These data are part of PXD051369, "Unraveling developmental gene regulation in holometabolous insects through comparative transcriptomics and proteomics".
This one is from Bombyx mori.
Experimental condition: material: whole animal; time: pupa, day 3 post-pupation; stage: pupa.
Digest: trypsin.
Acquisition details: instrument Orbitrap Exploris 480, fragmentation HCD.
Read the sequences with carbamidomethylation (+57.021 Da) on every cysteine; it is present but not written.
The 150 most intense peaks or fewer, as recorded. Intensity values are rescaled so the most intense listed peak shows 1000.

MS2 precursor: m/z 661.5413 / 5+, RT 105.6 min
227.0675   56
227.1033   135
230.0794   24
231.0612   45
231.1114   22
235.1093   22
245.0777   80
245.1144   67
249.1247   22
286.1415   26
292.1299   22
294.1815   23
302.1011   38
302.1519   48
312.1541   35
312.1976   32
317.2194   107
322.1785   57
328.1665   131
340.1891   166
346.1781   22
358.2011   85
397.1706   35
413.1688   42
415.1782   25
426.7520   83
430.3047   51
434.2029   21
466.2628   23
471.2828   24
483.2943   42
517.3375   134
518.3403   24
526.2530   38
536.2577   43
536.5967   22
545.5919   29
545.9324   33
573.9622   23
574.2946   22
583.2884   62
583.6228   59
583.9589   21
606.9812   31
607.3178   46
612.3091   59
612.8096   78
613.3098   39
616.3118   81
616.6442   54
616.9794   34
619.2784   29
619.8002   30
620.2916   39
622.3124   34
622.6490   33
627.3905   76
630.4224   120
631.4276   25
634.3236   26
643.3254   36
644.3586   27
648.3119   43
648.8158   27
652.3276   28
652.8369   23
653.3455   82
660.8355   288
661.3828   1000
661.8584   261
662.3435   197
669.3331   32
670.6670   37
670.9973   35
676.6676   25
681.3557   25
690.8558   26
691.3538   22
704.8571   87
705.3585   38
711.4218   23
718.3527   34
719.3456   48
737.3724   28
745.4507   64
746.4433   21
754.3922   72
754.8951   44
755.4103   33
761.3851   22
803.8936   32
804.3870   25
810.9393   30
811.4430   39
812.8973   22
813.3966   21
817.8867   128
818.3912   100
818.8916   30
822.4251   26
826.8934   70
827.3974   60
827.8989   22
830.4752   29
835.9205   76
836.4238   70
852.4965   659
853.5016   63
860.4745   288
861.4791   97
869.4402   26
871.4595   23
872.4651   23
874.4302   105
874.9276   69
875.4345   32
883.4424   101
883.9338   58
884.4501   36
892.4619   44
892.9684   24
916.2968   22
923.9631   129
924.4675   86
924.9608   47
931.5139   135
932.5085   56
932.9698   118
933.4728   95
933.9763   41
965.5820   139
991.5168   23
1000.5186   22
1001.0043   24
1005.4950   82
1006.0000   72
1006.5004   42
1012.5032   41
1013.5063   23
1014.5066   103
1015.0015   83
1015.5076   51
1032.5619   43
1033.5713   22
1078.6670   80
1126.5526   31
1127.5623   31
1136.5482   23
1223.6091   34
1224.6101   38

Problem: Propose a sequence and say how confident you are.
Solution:
1. EDIGINLHHYHWHLVYPFTAN(+0.98)DLSIVAK [firm, 99%]

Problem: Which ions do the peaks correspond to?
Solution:
317.2194	y3 +VAK
430.3047	y4 +I
517.3375	y5 +S
630.4224	y6 +L
745.4507	y7 +D
860.4745	y8 +N(+0.98)
931.5139	y9 +A
466.2628	y9^2+
1032.5619	y10 +T
245.0777	b2 +ED
415.1782	b4 +IG
892.4619	b8
826.8934	b13^2+
883.4424	b14^2+ +L
932.9698	b15^2+ +V
622.3124	b15^3+
1014.5066	b16^2+ +Y
676.6676	b16^3+
1136.5482	b18^2+ +PF
227.0675	b2-18
397.1706	b4-18
1012.5032	b9-17
817.8867	b13-18^2+
923.9631	b15-18^2+
1005.4950	b16-18^2+
1127.5623	b18-18^2+
286.1415	internal DIG
302.1011	internal AN(+0.98)D
328.1665	internal PFT-18
346.1781	internal PFT
574.2946	internal HWHL
518.3403	y5 isotope
622.6490	b15^3+ isotope
631.4276	y6 isotope
818.3912	b13-18^2+ isotope
818.8916	b13-18^2+ 2nd isotope
827.3974	b13^2+ isotope
827.8989	b13^2+ 2nd isotope
861.4791	y8 isotope
924.4675	b15-18^2+ isotope
924.9608	b15-18^2+ 2nd isotope
933.4728	b15^2+ isotope
933.9763	b15^2+ 2nd isotope
1006.0000	b16-18^2+ isotope
1006.5004	b16-18^2+ 2nd isotope
1013.5063	b9-17 isotope
1015.0015	b16^2+ isotope
1015.5076	b16^2+ 2nd isotope
1033.5713	y10 isotope

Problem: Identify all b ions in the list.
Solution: b2, b4, b8, b13, b14, b15, b16 and b18.

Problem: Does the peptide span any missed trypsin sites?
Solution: No, none.

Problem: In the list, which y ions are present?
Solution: y3, y4, y5, y6, y7, y8, y9 and y10.